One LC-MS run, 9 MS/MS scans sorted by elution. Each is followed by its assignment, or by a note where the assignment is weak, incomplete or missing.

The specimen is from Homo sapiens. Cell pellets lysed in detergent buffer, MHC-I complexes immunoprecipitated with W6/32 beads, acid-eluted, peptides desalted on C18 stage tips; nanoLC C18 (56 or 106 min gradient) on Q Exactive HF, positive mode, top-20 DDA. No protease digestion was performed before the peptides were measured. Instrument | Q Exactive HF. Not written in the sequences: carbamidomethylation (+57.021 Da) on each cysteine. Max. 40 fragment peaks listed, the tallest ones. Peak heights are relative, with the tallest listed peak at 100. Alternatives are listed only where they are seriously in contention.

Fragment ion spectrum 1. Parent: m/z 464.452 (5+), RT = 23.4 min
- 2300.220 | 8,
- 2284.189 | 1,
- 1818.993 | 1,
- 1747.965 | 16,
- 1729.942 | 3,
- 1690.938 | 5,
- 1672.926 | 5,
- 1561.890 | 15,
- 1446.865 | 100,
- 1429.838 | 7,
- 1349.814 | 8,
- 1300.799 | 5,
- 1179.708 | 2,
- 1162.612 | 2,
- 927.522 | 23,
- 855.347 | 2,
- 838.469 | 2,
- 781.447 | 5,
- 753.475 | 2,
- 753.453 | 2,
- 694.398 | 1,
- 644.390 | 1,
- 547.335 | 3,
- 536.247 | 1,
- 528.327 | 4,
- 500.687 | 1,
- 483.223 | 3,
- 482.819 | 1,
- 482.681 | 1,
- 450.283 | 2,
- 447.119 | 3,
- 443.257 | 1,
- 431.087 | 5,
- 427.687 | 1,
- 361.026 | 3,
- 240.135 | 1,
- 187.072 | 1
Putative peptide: QKENAGEDPGLARQAPKPRKQ (0.90)
Elemental formula: C97H164N34O32
Theoretical neutral mass: 2317.2251 Da
Matched intensity: 73%
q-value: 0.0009
Protein match: Dermcidin (DCD, P81605)
Neutral mass: 2317.224 Da
Order not fixed by the main ion series: Q1-N4, G10-L11, A12-A15, P16-K17, P18-Q21
Identified fragments: 528.327 y4+ | 753.475 y6+ | 1179.708 y10+ | 1349.814 y12+ | 1446.865 y13+ | 1561.890 y14+ | 781.447 y14++ | 1690.938 y15+ | 1747.965 y16+ | 1818.993 y17+ | 1429.838 y13-NH3+ | 1672.926 y15-H2O+ | 1729.942 y16-H2O+ | 240.135 b2-NH3+ | 483.223 b4-NH3+ | 855.347 b8-NH3+ | 427.687 b8-H2O++ | 187.072 GE internal

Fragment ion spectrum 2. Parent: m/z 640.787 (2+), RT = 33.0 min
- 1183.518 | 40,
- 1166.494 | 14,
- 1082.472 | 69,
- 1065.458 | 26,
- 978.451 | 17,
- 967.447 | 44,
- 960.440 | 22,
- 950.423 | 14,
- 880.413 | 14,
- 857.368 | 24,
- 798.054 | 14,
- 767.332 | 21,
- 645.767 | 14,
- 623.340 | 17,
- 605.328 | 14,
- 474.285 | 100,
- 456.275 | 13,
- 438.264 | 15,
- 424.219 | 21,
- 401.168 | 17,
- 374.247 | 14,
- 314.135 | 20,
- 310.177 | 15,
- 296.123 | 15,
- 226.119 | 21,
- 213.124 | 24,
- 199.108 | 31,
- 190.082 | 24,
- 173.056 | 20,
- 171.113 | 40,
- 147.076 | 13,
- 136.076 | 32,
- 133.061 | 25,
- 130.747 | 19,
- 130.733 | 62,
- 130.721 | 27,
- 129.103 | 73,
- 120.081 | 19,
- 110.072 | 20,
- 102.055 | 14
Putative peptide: TPDSLSPETYGN (0.95)
Elemental formula: C54H81N13O23
Theoretical neutral mass: 1279.5568 Da
Matched intensity: 40%
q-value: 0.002
Protein match: Protein Hook homolog 2 (HOOK2, Q96ED9)
Neutral mass: 1279.559 Da
Order not fixed by the main ion series: T1-P2, S6-Y10
Identified fragments: 133.061 y1+ | 190.082 y2+ | 767.332 y7+ | 880.413 y8+ | 967.447 y9+ | 1082.472 y10+ | 199.108 b2+ | 314.135 b3+ | 401.168 b4+ | 173.056 y2-NH3+ | 950.423 y9-NH3+ | 1065.458 y10-NH3+ | 296.123 b3-H2O+ | 171.113 a2+ | 102.055 imm. E | 136.076 imm. Y

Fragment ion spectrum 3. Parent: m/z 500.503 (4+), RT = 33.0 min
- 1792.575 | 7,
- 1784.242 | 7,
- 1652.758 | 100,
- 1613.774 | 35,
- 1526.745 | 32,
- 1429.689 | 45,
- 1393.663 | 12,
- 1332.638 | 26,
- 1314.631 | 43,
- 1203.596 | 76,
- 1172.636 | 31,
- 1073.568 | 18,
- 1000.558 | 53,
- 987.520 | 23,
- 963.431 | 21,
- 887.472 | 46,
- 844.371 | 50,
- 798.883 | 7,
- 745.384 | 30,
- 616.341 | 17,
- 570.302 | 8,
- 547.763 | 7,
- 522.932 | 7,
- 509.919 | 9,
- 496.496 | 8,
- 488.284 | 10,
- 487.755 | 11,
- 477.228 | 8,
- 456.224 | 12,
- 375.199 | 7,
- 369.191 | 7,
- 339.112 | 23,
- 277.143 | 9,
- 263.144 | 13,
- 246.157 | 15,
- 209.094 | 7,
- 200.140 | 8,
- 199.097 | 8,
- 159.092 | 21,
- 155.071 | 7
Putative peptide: WAKSPPESENKEQLEAR (0.99)
Elemental formula: C86H135N25O30
Theoretical neutral mass: 1997.9807 Da
Matched intensity: 49%
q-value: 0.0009
Protein match: Squalene monooxygenase (SQLE, Q14534)
Neutral mass: 1997.983 Da
Order not fixed by the main ion series: W1-K3, S8-E9, N10-K11, A16-R17
Identified fragments: 246.157 y2+ | 375.199 y3+ | 488.284 y4+ | 616.341 y5+ | 745.384 y6+ | 987.520 y8+ | 1203.596 y10+ | 1332.638 y11+ | 1429.689 y12+ | 1526.745 y13+ | 1613.774 y14+ | 570.302 b5+ | 1314.631 y11-H2O+ | 798.883 y14-NH3++ | 369.191 b3-NH3+ | 456.224 b4-NH3+ | 277.143 b5-NH3++ | 200.140 AK internal | 159.092 imm. W

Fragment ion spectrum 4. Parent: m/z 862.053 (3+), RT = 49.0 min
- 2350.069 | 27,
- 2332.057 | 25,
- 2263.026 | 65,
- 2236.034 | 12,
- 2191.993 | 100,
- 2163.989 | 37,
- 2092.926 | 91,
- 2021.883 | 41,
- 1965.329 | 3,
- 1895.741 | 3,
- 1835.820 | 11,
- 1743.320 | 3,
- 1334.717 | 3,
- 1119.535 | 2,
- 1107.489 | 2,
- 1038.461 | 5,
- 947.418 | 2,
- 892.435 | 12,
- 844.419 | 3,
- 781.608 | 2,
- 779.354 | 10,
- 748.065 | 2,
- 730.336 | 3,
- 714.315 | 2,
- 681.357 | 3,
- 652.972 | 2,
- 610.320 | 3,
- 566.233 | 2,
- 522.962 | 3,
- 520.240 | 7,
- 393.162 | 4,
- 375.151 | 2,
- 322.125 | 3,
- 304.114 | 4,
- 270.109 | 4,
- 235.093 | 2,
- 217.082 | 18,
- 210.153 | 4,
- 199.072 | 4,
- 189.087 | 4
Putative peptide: FTRMQDIPEETESRDGEAVASES (0.90)
Elemental formula: C105H166N30O44S
Theoretical neutral mass: 2583.1395 Da
Matched intensity: 86%
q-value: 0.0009
Protein match: Rho guanine nucleotide exchange factor 2 (ARHGEF2, Q92974)
Neutral mass: 2583.137 Da
Order not fixed by the main ion series: F1-D6, P8-E12, S13-D15, G16-E17, E22-S23
Identified fragments: 235.093 y2+ | 322.125 y3+ | 393.162 y4+ | 1107.489 y11+ | 779.354 b6+ | 892.435 b7+ | 1835.820 b15+ | 2021.883 b17+ | 2092.926 b18+ | 2191.993 b19+ | 2263.026 b20+ | 2350.069 b21+ | 217.082 y2-H2O+ | 304.114 y3-H2O+ | 375.151 y4-H2O+ | 730.336 b12-H2O++ | 1038.461 b18-NH3++ | 2332.057 b21-H2O+ | 2163.989 a19+

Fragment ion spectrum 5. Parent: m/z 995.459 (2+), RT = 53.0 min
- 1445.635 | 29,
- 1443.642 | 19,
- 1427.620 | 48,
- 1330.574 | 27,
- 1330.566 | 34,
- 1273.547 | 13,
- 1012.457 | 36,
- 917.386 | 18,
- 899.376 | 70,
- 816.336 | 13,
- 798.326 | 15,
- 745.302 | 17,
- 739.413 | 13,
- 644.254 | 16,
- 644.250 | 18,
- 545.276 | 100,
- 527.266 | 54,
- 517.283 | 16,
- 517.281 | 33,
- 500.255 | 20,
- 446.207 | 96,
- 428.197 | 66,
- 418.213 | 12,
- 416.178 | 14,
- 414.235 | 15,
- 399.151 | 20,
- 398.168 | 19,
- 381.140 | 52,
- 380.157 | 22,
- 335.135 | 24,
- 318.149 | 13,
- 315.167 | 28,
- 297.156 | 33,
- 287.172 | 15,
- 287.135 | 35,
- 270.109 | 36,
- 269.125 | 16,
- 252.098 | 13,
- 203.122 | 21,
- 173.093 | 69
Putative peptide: MVSAGVPNSSEETATIENGP (0.90)
Elemental formula: C81H132N22O34S
Theoretical neutral mass: 1988.8997 Da
Matched intensity: 63%
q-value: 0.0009
Neutral mass: 1988.903 Da
Order not fixed by the main ion series: M1-S3, A4-G5, P7-I16, G19-P20
Identified fragments: 173.093 y2+ | 287.135 y3+ | 416.178 y4+ | 1445.635 y14+ | 318.149 b3+ | 446.207 b5+ | 545.276 b6+ | 269.125 y3-H2O+ | 270.109 y3-NH3+ | 398.168 y4-H2O+ | 399.151 y4-NH3+ | 1330.574 y13-H2O+ | 1427.620 y14-H2O+ | 428.197 b5-H2O+ | 527.266 b6-H2O+ | 1443.642 b15-H2O+ | 203.122 a2+ | 418.213 a5+ | 517.281 a6+ | 315.167 VSAG internal | 644.254 PNSSEE internal

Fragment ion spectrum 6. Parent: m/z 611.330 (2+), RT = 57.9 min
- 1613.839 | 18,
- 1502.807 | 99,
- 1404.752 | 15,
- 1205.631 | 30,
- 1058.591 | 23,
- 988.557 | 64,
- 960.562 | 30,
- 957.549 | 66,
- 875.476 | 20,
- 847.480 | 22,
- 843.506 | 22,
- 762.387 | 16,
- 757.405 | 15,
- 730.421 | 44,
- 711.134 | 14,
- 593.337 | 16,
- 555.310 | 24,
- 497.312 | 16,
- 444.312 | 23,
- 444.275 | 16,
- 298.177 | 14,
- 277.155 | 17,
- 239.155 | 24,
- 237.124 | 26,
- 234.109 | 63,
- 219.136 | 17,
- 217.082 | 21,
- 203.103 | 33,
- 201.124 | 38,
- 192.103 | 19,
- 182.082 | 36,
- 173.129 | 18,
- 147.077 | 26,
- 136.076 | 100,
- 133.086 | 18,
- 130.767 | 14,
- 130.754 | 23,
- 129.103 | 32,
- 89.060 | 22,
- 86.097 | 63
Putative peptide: YTNLNRLISQ (0.90)
Elemental formula: C53H88N16O17
Theoretical neutral mass: 1220.6513 Da
Matched intensity: 54%
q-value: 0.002
Neutral mass: 1220.645 Da
Order not fixed by the main ion series: N5-R6
Identified fragments: 147.077 y1+ | 234.109 y2+ | 730.421 y6+ | 843.506 y7+ | 957.549 y8+ | 1058.591 y9+ | 762.387 b6+ | 875.476 b7+ | 988.557 b8+ | 217.082 y2-NH3+ | 237.124 a2+ | 847.480 a7+ | 960.562 a8+ | 173.129 IS-CO internal | 201.124 IS internal | 86.097 imm. L/I | 136.076 imm. Y

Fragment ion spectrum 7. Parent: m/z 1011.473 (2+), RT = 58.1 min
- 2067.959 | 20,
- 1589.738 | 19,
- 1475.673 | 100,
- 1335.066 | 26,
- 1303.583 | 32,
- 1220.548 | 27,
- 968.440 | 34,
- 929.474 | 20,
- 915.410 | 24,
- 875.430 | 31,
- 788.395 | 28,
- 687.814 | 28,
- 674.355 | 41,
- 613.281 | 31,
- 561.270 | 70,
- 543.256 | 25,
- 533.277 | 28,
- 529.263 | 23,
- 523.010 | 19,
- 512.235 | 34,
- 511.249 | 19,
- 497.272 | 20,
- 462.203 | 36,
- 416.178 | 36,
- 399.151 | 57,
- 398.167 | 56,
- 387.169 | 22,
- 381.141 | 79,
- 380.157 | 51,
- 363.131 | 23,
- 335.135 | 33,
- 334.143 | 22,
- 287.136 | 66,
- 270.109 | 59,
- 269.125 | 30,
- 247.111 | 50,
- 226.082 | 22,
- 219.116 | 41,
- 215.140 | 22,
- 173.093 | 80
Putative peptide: M(ox)VSAGVLNSSEETATIENGP (0.99)
Elemental formula: C82H136N22O35S
Theoretical neutral mass: 2020.9259 Da
Matched intensity: 74%
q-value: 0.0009
Protein match: Endogenous retrovirus group K member 8 Rec protein (ERVK-8, P61575)
Neutral mass: 2020.931 Da
Order not fixed by the main ion series: M1-V2, A4-G5, S10-E12, T13-T15, G19-P20
Identified fragments: 173.093 y2+ | 287.136 y3+ | 416.178 y4+ | 529.263 y5+ | 247.111 b2+ | 334.143 b3+ | 462.203 b5+ | 561.270 b6+ | 674.355 b7+ | 788.395 b8+ | 875.430 b9+ | 1220.548 b12+ | 269.125 y3-H2O+ | 270.109 y3-NH3+ | 398.167 y4-H2O+ | 399.151 y4-NH3+ | 511.249 y5-H2O+ | 512.235 y5-NH3+ | 613.281 y6-NH3+ | 387.169 b4-H2O+ | 497.272 b6-CH4SO+ | 543.256 b6-H2O+ | 1303.583 b13-H2O+ | 1475.673 b15-H2O+ | 1589.738 b16-NH3+ | 219.116 a2+ | 533.277 a6+ | 215.140 TI internal

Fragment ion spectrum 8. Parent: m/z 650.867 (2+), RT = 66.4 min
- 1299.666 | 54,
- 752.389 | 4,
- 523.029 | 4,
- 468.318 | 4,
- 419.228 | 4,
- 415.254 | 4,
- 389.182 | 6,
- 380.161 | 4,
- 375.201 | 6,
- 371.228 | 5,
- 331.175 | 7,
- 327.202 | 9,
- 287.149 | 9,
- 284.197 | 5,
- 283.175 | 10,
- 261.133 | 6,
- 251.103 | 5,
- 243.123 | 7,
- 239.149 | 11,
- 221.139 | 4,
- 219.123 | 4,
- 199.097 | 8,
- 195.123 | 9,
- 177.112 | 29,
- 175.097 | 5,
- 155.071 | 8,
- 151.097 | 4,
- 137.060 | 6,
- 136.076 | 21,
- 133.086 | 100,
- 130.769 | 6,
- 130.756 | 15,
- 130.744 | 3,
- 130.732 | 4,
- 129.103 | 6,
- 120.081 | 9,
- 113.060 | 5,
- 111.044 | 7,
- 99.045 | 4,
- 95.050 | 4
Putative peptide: LAVALAGAPYQAVG (0.60)
Neutral mass: 1299.719 Da
Identified fragments: 284.197 b3+ | 468.318 b5+ | 136.076 imm. Y

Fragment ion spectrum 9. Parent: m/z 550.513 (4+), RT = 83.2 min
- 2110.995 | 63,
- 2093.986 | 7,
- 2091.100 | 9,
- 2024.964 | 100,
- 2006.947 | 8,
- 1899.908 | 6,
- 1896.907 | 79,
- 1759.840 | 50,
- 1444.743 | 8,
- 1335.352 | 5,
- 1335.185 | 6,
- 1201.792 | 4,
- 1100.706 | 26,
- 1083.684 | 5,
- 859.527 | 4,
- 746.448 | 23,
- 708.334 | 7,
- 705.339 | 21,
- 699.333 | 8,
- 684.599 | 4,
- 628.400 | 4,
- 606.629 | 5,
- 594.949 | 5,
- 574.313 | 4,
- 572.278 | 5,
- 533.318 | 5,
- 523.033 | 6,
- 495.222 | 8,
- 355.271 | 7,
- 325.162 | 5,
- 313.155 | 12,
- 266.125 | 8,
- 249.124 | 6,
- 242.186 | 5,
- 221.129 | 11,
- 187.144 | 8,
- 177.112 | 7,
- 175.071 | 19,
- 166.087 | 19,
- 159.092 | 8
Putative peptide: SSGAHGEEGSARMWKTLTFF (0.90)
Elemental formula: C97H143N27O30S
Theoretical neutral mass: 2198.0215 Da
Matched intensity: 56%
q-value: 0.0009
Protein match: Cytochrome c oxidase subunit 6A1, mitochondrial (COX6A1, P12074)
Neutral mass: 2198.023 Da
Order not fixed by the main ion series: G3-A4, G6-E8, G9-T18
Identified fragments: 166.087 y1+ | 313.155 y2+ | 1444.743 y12+ | 1759.840 y15+ | 1896.907 y16+ | 2024.964 y18+ | 175.071 b2+ | 2006.947 y18-H2O+ | 2093.986 y19-H2O+ | 221.129 TF-CO internal | 249.124 TF internal | 266.125 GAH internal | 159.092 imm. W